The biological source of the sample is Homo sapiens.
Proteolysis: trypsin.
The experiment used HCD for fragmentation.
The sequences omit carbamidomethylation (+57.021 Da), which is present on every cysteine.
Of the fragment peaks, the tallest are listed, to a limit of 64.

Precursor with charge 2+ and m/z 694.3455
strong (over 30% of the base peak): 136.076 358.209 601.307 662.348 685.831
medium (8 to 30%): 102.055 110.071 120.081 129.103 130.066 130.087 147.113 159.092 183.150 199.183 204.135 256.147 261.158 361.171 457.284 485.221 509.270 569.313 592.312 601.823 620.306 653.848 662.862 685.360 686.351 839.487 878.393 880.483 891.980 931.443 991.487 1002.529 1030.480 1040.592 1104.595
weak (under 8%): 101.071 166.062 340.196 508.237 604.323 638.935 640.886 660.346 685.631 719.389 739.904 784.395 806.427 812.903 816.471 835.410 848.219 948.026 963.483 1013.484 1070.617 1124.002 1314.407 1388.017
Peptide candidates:
1. WPSHYLM(+15.99)VPGGK: 0.99
Modified residues: oxidation on M7; Formula: C65H94N16O16S; Calculated monoisotopic mass: 1386.6754 Da; Share of listed intensity explained: 58%; Backbone bonds with an ion: 9 of 11; Protein: Protein-arginine deiminase type-4 (PADI4, Q9UM07)
Fragment matches: imm(H) at 110.071, y1-H2O at 129.103, y1-NH3 at 130.087, imm(Y) at 136.076, y1 at 147.113, imm(W) at 159.092, y2 at 204.135, a2 at 256.147, y3 at 261.158, y4 at 358.209, y5 at 457.284, b4 at 508.237, y9^2 at 509.270, y11-CH4SO^2 at 569.313, y11-H2O^2 at 592.312, y11^2 at 601.307, y6 at 604.323, parent-CH4SO^2 at 662.348, parent-NH3^2 at 685.831, b6 at 784.395, y8-CH4SO at 816.471, b8 at 1030.480